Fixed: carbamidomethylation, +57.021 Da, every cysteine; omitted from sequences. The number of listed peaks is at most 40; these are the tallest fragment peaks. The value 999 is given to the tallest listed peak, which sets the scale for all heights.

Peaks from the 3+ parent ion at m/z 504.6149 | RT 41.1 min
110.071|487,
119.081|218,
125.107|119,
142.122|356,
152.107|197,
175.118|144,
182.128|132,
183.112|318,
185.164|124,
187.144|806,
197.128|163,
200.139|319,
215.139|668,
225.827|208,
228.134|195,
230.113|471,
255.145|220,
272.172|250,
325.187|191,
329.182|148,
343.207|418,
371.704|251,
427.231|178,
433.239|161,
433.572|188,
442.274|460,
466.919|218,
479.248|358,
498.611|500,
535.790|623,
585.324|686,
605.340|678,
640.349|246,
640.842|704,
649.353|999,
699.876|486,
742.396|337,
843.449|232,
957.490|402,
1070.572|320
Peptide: LTQVLNTHYVAPR
Probability correct: 99%
Mods: none | Chemical formula: C68H110N20O19 | Matched intensity: 84% | Backbone bonds with an ion: 10 of 12 | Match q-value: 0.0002
Annotation:
ion	m/z
y11(2+)	649.353
a2	187.144
y11-NH3(2+)	640.842
b10(2+)	585.324
y5	605.340
b2	215.139
b9(2+)	535.790
precursor-H2O(3+)	498.611
immonium H	110.071
y12(2+)	699.876
TQ internal	230.113
y3	343.207
y8	957.490
y8(2+)	479.248
y6	742.396
b9	1070.572
QV-CO internal	200.139
y6(2+)	371.704
y2	272.172
y11-H2O(2+)	640.349
y7	843.449
y2-NH3	255.145
y12(3+)	466.919
QV internal	228.134
b3-H2O	325.187
y11(3+) iso1	433.572
b2-H2O	197.128
y11(3+)	433.239
TQV internal	329.182
y1	175.118

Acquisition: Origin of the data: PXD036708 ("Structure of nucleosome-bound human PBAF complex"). Taxonomy: Homo sapiens. Sample conditions: strain: Expi293F; material: purified recombinant PBAF complex bound to acetylated nucleosome; treatment: DSS cross-linking with ADP-BeF3. Protein digestion was performed with trypsin. Instrument = Q Exactive; fragmentation = HCD.